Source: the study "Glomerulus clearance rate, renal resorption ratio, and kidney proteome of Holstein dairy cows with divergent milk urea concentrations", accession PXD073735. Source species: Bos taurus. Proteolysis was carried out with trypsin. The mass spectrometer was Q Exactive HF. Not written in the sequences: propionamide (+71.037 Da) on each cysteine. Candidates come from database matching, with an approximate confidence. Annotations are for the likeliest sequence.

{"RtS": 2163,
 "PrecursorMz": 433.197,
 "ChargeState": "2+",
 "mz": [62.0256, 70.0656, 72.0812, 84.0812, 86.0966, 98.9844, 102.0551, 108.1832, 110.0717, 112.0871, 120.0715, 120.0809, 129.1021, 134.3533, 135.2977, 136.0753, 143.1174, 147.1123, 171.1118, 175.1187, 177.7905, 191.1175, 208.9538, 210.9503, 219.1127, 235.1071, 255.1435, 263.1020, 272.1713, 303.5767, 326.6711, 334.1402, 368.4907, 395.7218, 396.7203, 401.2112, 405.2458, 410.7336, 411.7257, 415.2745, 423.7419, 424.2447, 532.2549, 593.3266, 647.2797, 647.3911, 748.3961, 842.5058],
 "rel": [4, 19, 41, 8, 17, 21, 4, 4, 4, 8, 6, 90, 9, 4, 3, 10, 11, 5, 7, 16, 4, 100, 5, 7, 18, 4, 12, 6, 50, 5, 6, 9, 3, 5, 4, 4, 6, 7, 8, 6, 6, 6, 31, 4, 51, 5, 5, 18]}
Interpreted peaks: {"Imm-P": 70.0656, "Imm-E": 102.0551, "Imm-R-NH3": 112.0871, "Imm-F": 120.0809, "y1": 175.1187, "a2": 191.1175, "b2": 219.1127, "int. FD-CO": 235.1071, "y2-NH3": 255.1435, "int. FD": 263.1020, "y2": 272.1713, "b3": 334.1402, "y3": 401.2112, "y4": 532.2549, "y5": 647.2797}
Rank 1: AFDMEPR 0.99
Calculated monoisotopic mass: 864.3800 Da; Share of listed intensity explained: 61%; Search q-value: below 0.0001; From protein: PDZ domain-containing protein GIPC2 (GIPC2, Q1JQD4); Precursor neutral mass: 864.379 Da